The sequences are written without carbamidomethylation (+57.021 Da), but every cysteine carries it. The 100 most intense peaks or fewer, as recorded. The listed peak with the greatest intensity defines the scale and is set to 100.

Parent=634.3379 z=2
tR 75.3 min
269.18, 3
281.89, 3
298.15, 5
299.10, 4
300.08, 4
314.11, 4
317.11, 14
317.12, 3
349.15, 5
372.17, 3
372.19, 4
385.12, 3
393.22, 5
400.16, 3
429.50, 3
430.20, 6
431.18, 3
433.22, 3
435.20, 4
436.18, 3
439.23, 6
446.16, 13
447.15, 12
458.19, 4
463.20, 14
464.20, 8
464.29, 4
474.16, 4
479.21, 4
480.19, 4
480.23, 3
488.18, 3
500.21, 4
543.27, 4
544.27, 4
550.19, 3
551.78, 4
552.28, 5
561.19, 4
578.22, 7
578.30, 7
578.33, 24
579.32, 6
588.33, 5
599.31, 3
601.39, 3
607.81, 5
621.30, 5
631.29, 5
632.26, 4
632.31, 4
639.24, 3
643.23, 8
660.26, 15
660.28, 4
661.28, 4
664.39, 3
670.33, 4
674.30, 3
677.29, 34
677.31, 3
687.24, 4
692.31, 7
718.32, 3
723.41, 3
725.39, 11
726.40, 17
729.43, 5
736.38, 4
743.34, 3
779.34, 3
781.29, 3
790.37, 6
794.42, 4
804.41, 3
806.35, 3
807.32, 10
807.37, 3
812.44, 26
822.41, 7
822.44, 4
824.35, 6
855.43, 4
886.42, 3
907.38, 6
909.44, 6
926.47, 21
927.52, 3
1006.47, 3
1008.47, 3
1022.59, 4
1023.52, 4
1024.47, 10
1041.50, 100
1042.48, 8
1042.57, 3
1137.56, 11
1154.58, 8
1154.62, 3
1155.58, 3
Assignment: LIDNSFNVFAK
Certainty: 0.99
Modified residues: none
Molecular formula: C59H90N14O17
Theoretical neutral mass: 1266.6608 Da
Protein match: Putative cell signaling protein (SPAC32A11.02c, Q10327)
Location: 76-86
Observed mass: 1266.661 Da
Matched peaks: 1041.50 [y9] | 812.44 [y7] | 578.33 [y5] | 926.47 [y8] | 463.20 [int NSFN] | 725.39 [y6] | 1137.56 [y10-NH3] | 1024.47 [y9-NH3] | 464.20 [int NSFN 13C] | 1154.58 [y10] | 439.23 [b4-NH3] | 909.44 [y8-NH3] | 349.15 [int NSF] | 543.27 [b5] | 794.42 [y7-H2O] | 464.29 [y4] | 1155.58 [y10 13C] | 886.42 [b8-NH3]

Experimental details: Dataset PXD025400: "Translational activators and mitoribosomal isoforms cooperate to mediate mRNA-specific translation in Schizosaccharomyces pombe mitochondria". The sample analysed here came from Schizosaccharomyces pombe 927. Sample conditions: material: mitochondria; extract: anti-cMyc immunoprecipitate. The enzyme used for digestion was trypsin. Note that the instrument was timsTOF Pro.